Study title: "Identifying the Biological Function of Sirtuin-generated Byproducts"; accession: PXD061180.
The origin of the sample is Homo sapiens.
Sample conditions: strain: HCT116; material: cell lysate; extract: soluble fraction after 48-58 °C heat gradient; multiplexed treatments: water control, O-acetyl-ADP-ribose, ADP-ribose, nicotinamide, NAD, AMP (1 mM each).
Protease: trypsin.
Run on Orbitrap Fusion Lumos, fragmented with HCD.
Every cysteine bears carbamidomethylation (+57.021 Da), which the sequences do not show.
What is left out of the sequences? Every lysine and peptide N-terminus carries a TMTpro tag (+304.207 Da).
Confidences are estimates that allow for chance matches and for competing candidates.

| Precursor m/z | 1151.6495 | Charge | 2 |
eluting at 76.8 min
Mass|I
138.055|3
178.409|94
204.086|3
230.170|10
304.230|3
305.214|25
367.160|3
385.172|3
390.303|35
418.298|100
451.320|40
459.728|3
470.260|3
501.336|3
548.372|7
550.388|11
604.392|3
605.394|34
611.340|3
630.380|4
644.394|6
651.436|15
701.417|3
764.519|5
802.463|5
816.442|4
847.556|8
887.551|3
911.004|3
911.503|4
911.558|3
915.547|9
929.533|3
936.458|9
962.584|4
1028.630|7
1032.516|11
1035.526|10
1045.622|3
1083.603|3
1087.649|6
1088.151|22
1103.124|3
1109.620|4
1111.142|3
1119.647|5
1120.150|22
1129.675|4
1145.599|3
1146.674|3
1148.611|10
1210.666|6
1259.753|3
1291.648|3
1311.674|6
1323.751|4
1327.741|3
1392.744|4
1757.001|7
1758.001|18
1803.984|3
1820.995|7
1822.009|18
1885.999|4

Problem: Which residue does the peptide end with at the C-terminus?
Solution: Lysine, i.e. K.

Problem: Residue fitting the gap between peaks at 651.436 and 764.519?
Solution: The residue matching the gap of 113.083 is leucine or isoleucine (L/I), residue mass 113.084.

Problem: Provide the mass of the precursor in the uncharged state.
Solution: It is 2301.284 Da, since (m/z − 1.00728) × 2 gives that value.

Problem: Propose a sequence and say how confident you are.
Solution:
1. IPEGTILTM(ox)DM(ox)LTVK (confidence 99%)

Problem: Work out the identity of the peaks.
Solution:
- 305.214: intact tag
- 385.172: int PEGT
- 390.303: a1
- 418.298: b1
- 451.320: y1
- 550.388: y2
- 611.340: int PEGTIL
- 644.394: b3
- 651.436: y3
- 701.417: b4
- 764.519: y4
- 802.463: b5
- 847.556: y5-64
- 887.551: a6
- 911.558: y5
- 915.547: b6
- 962.584: y6-64
- 1028.630: b7
- 1109.620: y7-64
- 1119.647: prec-64^2+
- 1129.675: b8
- 1210.666: y8-64
- 1323.751: y9-64
- 1327.741: b10-64
- 1820.995: y14-64

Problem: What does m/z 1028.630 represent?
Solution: m/z: 1028.630 | Ion: b7 | Description: the first 7 residues (IPEGTIL), charge 1+

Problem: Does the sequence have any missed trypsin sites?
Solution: No missed cleavages.

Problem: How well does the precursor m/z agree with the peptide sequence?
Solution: Against the calculated m/z of 1151.6483, the error is +1.0 ppm.